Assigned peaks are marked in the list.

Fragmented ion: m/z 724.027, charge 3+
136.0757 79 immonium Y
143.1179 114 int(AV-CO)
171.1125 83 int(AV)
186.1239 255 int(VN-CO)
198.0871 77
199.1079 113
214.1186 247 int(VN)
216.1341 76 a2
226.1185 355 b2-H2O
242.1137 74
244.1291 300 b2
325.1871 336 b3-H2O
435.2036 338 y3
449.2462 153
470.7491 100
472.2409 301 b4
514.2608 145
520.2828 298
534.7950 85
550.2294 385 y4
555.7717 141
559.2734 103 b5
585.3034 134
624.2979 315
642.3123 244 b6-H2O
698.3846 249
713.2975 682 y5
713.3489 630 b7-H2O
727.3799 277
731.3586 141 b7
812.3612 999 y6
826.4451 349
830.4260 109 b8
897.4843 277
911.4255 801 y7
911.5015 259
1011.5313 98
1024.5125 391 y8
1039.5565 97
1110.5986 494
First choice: [+57.0215]-VSVESTAVNTTLVVYDC[+57.0215]QK
ID confidence: 75%
Competing matches: something unlisted 25%
Precursor neutral mass: 2169.059 Da

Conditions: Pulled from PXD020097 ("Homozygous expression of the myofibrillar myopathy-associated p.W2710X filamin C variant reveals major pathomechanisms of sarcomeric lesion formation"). The sample was sourced from Mus musculus. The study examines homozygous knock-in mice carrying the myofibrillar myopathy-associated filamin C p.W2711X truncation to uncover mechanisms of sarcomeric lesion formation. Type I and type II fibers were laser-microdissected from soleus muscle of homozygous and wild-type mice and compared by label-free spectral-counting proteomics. Recorded for this sample: material: soleus muscle fiber sarcoplasm, laser-microdissected; extract: tryptic digest. Proteolysis was carried out with trypsin. Measured on Q Exactive.